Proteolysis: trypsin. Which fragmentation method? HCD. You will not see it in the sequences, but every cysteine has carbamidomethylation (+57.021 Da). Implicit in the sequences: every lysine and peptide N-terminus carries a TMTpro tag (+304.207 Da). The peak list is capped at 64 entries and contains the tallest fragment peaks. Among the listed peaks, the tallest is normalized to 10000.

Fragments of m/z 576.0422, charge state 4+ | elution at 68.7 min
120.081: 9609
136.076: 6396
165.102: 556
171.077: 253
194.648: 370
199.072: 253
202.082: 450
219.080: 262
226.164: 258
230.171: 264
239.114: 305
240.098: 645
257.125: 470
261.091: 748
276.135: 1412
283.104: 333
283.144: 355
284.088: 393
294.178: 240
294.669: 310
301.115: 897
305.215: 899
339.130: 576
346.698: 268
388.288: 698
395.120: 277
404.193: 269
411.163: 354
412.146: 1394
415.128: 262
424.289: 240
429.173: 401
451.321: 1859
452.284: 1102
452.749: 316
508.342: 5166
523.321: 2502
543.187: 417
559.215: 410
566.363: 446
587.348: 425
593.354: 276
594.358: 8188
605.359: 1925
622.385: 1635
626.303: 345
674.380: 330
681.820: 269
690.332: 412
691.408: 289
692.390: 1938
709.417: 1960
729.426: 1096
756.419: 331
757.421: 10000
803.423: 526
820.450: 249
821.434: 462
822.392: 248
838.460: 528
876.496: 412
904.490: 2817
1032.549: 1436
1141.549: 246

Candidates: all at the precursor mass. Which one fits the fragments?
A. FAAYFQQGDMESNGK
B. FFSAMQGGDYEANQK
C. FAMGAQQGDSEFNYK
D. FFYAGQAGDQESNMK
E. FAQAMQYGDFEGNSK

The answer is A, FAAYFQQGDMESNGK.

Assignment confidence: 99%
Fragment matches:
- F immonium, 120.081
- Y immonium, 136.076
- internal-SN, 202.082
- y1²⁺, 226.164
- internal-QQ, 257.125
- internal-ME, 261.091
- internal-FQ, 276.135
- internal-QGD, 301.115
- intact tag, 305.215
- y4-NH3²⁺, 346.698
- internal-FQQ, 404.193
- a1, 424.289
- internal-QQGD, 429.173
- y1, 451.321
- b1, 452.284
- y2, 508.342
- b2, 523.321
- a3, 566.363
- b3, 594.358
- y3-NH3, 605.359
- y3, 622.385
- y9-H2O²⁺, 626.303
- y10-H2O²⁺, 690.332
- y4-H2O, 691.408
- y4-NH3, 692.390
- y4, 709.417
- a4, 729.426
- b4, 757.421
- y5-H2O, 820.450
- y5-NH3, 821.434
- y5, 838.460
- a5, 876.496
- b5, 904.490
- b6, 1032.549
- y8, 1141.549